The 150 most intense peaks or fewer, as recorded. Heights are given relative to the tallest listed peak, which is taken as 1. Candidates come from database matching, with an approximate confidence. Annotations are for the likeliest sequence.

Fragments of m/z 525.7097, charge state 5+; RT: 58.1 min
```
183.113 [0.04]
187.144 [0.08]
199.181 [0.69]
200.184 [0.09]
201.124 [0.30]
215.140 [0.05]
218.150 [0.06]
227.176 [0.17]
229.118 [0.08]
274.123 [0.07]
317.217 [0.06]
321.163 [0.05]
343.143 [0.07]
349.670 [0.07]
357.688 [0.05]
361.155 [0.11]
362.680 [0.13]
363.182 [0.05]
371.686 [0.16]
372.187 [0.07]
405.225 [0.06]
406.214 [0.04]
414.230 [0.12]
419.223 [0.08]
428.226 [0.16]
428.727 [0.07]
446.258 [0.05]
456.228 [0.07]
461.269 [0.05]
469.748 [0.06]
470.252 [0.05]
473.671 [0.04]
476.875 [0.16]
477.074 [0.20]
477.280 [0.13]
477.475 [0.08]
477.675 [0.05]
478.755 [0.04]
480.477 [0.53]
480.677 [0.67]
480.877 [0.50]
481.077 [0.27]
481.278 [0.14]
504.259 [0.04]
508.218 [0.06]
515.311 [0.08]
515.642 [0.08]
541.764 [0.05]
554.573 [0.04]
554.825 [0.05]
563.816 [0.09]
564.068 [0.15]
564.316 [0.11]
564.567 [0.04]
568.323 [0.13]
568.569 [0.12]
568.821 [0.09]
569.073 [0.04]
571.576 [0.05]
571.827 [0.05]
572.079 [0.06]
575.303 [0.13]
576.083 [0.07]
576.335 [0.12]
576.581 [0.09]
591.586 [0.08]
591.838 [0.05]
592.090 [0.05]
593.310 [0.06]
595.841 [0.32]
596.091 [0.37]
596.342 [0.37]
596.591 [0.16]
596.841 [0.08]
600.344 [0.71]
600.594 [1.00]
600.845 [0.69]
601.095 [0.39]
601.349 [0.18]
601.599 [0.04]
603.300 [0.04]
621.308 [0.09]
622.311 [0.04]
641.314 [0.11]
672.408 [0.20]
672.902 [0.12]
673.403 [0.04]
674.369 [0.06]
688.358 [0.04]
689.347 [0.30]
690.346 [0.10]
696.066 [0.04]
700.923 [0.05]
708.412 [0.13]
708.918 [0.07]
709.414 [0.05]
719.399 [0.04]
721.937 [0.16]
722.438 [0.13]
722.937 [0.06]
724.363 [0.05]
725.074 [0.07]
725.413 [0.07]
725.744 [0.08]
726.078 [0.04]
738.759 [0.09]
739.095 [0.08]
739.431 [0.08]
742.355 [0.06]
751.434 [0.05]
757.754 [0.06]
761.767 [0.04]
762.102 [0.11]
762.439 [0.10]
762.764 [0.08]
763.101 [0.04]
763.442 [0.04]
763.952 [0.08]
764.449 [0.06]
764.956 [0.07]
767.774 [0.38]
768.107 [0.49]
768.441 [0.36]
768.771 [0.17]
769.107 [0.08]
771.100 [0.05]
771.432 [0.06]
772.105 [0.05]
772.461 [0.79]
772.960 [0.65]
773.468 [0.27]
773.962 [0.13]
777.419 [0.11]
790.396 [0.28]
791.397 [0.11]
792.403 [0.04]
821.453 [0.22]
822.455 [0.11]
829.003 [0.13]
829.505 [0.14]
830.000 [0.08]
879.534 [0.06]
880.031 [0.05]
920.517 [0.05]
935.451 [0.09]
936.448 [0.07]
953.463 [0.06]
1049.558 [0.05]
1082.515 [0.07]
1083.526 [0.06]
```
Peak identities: y11(2+) (672.408), y12(2+) (721.937), y13(2+) (772.461), y13(3+) (515.311), y14(2+) (829.003), y15(2+) (879.534), y18(3+) (738.759), y19(3+) (767.774), y20(5+) (480.477), b2 (227.176), b10(2+) (591.838), b14(2+) (821.453), y13-17(2+) (763.952), a2 (199.181), int PSYR (504.259), int PSYRH (641.314), a2 iso1 (200.184), y20(5+) iso1 (480.677), y20(5+) iso2 (480.877), y20(5+) iso3 (481.077), y13(3+) iso1 (515.642), y12(2+) iso1 (722.438), y12(2+) iso2 (722.937), y18(3+) iso1 (739.095), y18(3+) iso2 (739.431), y13-17(2+) iso1 (764.449), y13-17(2+) iso2 (764.956), y19(3+) iso1 (768.107), y19(3+) iso2 (768.441), y19(3+) iso3 (768.771), y13(2+) iso1 (772.960), y13(2+) iso2 (773.468), y14(2+) iso1 (829.505), y14(2+) iso2 (830.000), y15(2+) iso1 (880.031)
Best hit: LLPSYRHTITVSC(cam)LRAIRVLQK 90%
Molecular formula: C117H202N36O30S | Monoisotopic mass: 2623.5108 Da | Explained intensity: 39% | Source protein: Transcription initiation factor TFIID subunit 2 (TAF2, Q6P1X5) | Protein positions: 842-863 | Order not fixed by the main ion series: Y5-H7, S12-L14, R15-K22
Apparently also in the isolation window: LC(cam)SLFYTNEEVAK (3+), giving y2 (218.150), b2 (274.123), y3 (317.217), b3 (361.155), y5 (575.303), b5 (621.308), y6 (689.347), y7 (790.396), y8 (953.463)

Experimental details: The sample was taken from Homo sapiens. Sample conditions: strain: U2OS; treatment: untreated; time: 0 h; extract: His10-SUMO-2 conjugate purification (denaturing). Enzymatic digestion was performed using trypsin. How were the ions fragmented? By HCD.